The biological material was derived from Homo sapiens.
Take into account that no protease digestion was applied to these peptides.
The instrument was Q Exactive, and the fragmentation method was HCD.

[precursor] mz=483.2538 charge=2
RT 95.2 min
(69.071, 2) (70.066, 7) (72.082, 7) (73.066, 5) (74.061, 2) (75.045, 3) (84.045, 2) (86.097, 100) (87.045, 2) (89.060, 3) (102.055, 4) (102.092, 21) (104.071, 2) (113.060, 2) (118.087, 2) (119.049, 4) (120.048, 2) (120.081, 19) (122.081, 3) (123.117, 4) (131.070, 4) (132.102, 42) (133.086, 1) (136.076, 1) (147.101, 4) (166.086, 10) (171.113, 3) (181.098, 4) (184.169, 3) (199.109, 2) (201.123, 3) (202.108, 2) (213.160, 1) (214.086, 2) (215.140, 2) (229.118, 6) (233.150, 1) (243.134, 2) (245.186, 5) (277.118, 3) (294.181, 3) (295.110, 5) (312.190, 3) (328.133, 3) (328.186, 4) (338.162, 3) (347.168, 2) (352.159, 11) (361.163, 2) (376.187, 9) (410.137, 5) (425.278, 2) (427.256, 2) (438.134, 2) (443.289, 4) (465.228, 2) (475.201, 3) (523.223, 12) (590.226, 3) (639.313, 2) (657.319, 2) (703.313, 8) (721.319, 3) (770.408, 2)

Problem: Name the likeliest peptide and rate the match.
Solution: IDFM[Oxidation]PTIL - 99%

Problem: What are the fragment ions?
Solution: imm. P at 70.066 | imm. T at 74.061 | imm. L/I at 86.097 | imm. F at 120.081 | y_1+ at 132.102 | internal-PT-CO at 171.113 | internal-PT-H2O at 181.098 | internal-PT at 199.109 | a_2+ at 201.123 | internal-TI at 215.140 | b_2+ at 229.118 | y_2+ at 245.186 | internal-PTI-H2O at 294.181 | internal-FM[Oxidation] at 295.110 | internal-PTI at 312.190 | b_3+ at 376.187 | internal-DFM[Oxidation] at 410.137 | y_4-H2O+ at 425.278 | y_4+ at 443.289 | b_4+ at 523.223 | b_6-H2O+ at 703.313 | b_6+ at 721.319 | b_7-CH4SO+ at 770.408

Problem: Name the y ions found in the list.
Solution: y1, y2 and y4.

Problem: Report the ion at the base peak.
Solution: Assignment for m/z 86.097: imm. L/I, i.e. the immonium ion of leucine or isoleucine.